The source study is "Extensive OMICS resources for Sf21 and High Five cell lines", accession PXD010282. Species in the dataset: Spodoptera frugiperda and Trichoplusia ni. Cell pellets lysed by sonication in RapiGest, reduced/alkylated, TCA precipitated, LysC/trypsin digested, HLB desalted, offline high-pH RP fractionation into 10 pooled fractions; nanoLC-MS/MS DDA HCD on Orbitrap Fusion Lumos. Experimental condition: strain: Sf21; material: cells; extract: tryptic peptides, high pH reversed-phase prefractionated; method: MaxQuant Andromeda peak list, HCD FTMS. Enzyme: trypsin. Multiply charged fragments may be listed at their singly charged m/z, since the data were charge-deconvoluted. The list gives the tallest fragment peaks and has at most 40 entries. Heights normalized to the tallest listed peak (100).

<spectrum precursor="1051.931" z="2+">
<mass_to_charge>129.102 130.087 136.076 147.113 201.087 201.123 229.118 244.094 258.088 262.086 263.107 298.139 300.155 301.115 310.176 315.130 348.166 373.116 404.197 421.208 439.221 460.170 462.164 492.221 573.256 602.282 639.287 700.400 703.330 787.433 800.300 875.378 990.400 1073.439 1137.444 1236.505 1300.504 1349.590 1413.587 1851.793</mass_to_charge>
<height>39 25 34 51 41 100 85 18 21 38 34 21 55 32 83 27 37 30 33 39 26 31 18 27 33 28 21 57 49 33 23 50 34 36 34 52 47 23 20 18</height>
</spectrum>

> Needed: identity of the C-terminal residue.
K = lysine.

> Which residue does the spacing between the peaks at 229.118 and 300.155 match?
Gap of 71.037 observed, consistent with residue mass 71.037 for alanine (A).

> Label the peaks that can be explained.
147.113 = y1+ +K | 310.176 = y2+ +Y | 439.221 = y3+ +E | 602.282 = y4+ +Y | 703.330 = y5+ +T | 875.378 = y7+ +GD | 990.400 = y8+ +D | 1137.444 = y9+ +M[Oxidation] | 1300.504 = y10+ +Y | 1413.587 = y11+ +L | 229.118 = b2+ +DI | 300.155 = b3+ +A | 129.102 = y1-H2O+ | 130.087 = y1-NH3+ | 421.208 = y3-H2O+ | 1073.439 = y9-CH4SO+ | 1236.505 = y10-CH4SO+ | 1349.590 = y11-CH4SO+ | 201.123 = a2+ | 201.087 = internal-AE | 244.094 = internal-EN | 262.086 = internal-NM[Oxidation] | 315.130 = internal-AEN | 462.164 = internal-AENM[Oxidation] | 136.076 = Y immonium

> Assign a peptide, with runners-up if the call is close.
DIAENM[Oxidation]LYM[Oxidation]DGDTYEYK - 0.99